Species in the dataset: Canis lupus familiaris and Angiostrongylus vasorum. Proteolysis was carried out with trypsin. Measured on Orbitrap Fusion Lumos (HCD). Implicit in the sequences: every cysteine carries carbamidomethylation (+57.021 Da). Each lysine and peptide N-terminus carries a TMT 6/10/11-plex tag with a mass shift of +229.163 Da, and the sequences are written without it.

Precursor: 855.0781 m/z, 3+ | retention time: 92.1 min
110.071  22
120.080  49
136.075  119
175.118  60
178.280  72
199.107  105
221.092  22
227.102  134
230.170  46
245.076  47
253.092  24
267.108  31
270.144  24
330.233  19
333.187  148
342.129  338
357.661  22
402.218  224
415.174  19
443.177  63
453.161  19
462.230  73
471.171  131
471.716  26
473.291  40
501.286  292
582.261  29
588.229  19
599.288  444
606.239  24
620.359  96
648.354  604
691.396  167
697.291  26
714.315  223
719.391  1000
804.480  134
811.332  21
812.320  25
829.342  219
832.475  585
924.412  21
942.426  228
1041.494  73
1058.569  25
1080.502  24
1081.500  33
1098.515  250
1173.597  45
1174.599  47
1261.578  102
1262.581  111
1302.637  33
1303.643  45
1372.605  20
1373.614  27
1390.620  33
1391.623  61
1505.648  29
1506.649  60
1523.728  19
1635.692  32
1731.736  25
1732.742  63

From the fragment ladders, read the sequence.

The precursor sits at m/z 855.0781 with charge 3+, so the neutral mass is 2562.212 Da.

y series, C-terminal residue first, counted from water plus a proton (19.018):
y1 175.118: +156.100 = R
y3 333.187: +158.069 = a gap, perhaps A + S, or G + T
y4 462.230: +129.043 = E
y5 599.288: +137.058 = H
y6 714.315: +115.027 = D
y7 829.342: +115.027 = D
y8 942.426: +113.084 = L/I
y9 1041.494: +99.068 = V
y10 1098.515: +57.021 = G
y11 1261.578: +163.063 = Y
y12 1390.620: +129.042 = E
y13 1505.648: +115.028 = D
y15 1731.736: +226.088 = a gap, perhaps E + P
MH+ minus the last y ion: 831.48 = an unread stretch

b ions read from the N-terminal end; the starting point is a proton (1.007):
b2 402.218: +401.211 = a gap, perhaps D + G, after taking off the terminal +229.16
b3 501.286: +99.068 = V
b4 648.354: +147.068 = F
b5 719.391: +71.037 = A
b6 832.475: +113.084 = L/I
b8 1058.569: +226.094 = a gap, perhaps E + P
b9 1173.597: +115.028 = D
b10 1302.637: +129.040 = E

What the steps support is (401.211 Da)VFAL(226.094 Da)DEYGVLDDHE(158.069 Da)R; they leave the rest open. L stands for leucine or isoleucine, which have the same mass.

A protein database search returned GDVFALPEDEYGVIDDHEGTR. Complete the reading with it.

401.211 = (+229.16)-GD (calculated 401.211)
226.094 = PE (calculated 226.095)
158.069 = GT (calculated 158.069)
The whole peptide comes to 2562.208 Da, against 2562.212 measured.

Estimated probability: 0.99
Assignments:
110.07: immonium H
120.08: immonium F
136.08: immonium Y
175.12: y1
199.11: int PE-CO
221.09: int YG
227.10: int PE
230.17: whole tag
245.08: int ED
253.09: int DH
267.11: int HE
333.19: y3
342.13: int PED
357.66: y6^2+
402.22: b2
415.17: y7^2+
462.23: y4
471.17: int PEDE
471.72: y8^2+
473.29: a3
501.29: b3
582.26: y5-NH3
599.29: y5
620.36: a4
648.35: b4
691.40: a5
697.29: y6-NH3
714.32: y6
719.39: b5
804.48: a6
811.33: y7-H2O
812.32: y7-NH3
829.34: y7
832.48: b6
924.41: y8-H2O
942.43: y8
1041.49: y9
1058.57: b8
1080.50: y10-H2O
1081.50: y19^2+
1098.52: y10
1173.60: b9
1174.60: b9 M+1
1261.58: y11
1262.58: y11 M+1
1302.64: b10
1303.64: b10 M+1
1372.61: y12-H2O
1373.61: y12-H2O M+1
1390.62: y12
1505.65: y13
1731.74: y15